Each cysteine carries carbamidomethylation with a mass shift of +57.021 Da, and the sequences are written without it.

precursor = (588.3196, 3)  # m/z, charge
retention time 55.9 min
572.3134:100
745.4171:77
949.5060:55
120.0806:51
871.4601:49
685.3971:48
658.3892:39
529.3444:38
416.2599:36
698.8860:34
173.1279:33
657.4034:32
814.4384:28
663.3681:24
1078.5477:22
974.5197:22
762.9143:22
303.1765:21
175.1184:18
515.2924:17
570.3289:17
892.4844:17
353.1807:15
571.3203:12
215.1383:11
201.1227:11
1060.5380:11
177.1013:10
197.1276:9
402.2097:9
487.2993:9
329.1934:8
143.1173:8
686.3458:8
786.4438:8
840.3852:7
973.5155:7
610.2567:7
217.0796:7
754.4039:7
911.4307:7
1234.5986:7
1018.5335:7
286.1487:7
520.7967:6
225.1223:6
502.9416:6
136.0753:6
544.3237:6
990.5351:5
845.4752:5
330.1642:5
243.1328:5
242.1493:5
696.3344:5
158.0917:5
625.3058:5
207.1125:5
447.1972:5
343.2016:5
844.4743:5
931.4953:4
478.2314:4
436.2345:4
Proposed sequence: RSTGIGIEGFSELIQR
Estimated confidence: 99%
Not ruled out: -
PTMs: none | Chemical formula: C76H127N23O25 | Calculated mass: 1761.9373 Da | Explained intensity: 70% | Source protein: Polyunsaturated fatty acid lipoxygenase ALOX15B (ALOX15B, O15296) | Position in protein: 429-444 | Stretches of unproven order: R1-G4
Explained peaks:
y1	175.1184
y2	303.1765
y3	416.2599
y4	529.3444
y5	658.3892
y6	745.4171
y7	892.4844
y8	949.5060
y9	1078.5477
b4	402.2097
b5	515.2924
b6	572.3134
b7	685.3971
b7^2	343.2016
b8	814.4384
b9	871.4601
b9^2	436.2345
b10	1018.5335
b12	1234.5986
y1-NH3	158.0917
y2-NH3	286.1487
y8-H2O	931.4953
y9-H2O	1060.5380
a5	487.2993
a7	657.4034
a8	786.4438
a10	990.5351
int(IE-CO)	215.1383
int(SE)	217.0796
int(IE-H2O)	225.1223
int(IQ)	242.1493
int(IE)	243.1328
int(SEL)	330.1642
F immonium	120.0806

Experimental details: Sample from Homo sapiens. Peptide fragmentation: HCD.